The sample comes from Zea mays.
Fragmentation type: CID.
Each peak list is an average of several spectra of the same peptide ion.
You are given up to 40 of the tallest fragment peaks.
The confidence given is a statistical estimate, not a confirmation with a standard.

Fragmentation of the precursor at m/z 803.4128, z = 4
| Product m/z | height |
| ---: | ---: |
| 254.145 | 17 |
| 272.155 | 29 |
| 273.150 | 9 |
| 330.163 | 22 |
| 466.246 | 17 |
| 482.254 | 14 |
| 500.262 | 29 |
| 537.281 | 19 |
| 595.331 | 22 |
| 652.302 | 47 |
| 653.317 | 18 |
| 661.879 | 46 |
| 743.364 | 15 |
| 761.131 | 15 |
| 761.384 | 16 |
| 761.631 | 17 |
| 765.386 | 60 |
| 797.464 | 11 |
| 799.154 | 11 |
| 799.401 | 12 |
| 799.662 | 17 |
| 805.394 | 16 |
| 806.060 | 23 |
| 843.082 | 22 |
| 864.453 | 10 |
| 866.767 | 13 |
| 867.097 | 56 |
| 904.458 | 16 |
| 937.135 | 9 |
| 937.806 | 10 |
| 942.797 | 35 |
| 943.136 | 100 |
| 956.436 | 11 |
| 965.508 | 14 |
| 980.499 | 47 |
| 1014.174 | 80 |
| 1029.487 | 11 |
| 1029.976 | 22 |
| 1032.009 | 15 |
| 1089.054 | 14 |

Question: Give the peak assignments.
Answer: b(3)-H2O (254.145), b(3) (272.155), internal TID (330.163), y(4) (466.246), b(5)-H2O (482.254), b(5) (500.262), y(5) (537.281), b(6)-H2O (595.331), y(6) (652.302), y(6) 13C (653.317), y(18)(3+) (743.364), y(7) (765.386), b(8) (797.464), prec-NH3(4+) (799.154), prec-NH3(4+) 13C (799.401), prec-NH3(4+) 13C2 (799.662), y(19)(3+) (805.394), y(20)(3+) (843.082), y(8) (864.453), y(21)(3+) (866.767), y(22)(3+) (904.458), y(23)(3+) (942.797), y(23)(3+) 13C (943.136), y(9) (965.508), y(24)(3+) (980.499), y(25)(3+) (1014.174), y(17)(2+) (1029.487), y(17)(2+) 13C (1029.976)

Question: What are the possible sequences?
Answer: GITIDIALWK(ac)FETTKYYC(cam)TVIDAPGHR
P(correct): 0.90
Other possibilities: GITIDIALWKFETTK(ac)YYC(cam)TVIDAPGHR (prob. 0.10)

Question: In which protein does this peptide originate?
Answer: Elongation factor 1-alpha (EF1A, Q41803), residues 70 to 96.

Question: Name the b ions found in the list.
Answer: b3, b5 and b8.

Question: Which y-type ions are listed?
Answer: y4, y5, y6, y7, y8, y9, y17, y18, y19, y20, y21, y22, y23, y24 and y25.

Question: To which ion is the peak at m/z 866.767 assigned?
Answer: m/z 866.767 is assigned as y(21)(3+), that is, the last 21 residues (ALWKFETTKYYCTVIDAPGHR), charge 3+.